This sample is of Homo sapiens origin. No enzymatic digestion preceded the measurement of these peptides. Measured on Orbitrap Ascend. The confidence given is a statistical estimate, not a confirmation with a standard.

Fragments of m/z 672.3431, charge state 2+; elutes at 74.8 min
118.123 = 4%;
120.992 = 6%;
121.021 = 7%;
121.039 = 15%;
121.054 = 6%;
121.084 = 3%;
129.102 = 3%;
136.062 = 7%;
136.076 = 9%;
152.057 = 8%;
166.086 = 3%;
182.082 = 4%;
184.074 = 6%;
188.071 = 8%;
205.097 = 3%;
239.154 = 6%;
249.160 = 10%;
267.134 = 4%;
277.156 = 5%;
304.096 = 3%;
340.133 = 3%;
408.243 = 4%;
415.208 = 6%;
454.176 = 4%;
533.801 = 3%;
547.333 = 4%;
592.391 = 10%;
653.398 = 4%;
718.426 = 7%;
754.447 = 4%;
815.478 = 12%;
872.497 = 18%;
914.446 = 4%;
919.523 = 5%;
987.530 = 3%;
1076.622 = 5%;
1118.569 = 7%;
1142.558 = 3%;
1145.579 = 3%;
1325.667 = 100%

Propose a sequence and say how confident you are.
QPMDGPPVRIAY
Estimated confidence: 99%
Alternatives: -

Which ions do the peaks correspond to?
imm. Y 136.076
y1 182.082
int(MDG) 304.096
b3-17 340.133
y7^2+ 408.243
b4-18 454.176
y6 718.426
y7 815.478
y8 872.497
y9 987.530
y10 1118.569
b11-17 1145.579

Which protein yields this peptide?
Xylosyltransferase 2 (XYLT2, Q9H1B5), residues 225 to 236.

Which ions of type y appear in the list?
y1, y6, y7, y8, y9 and y10.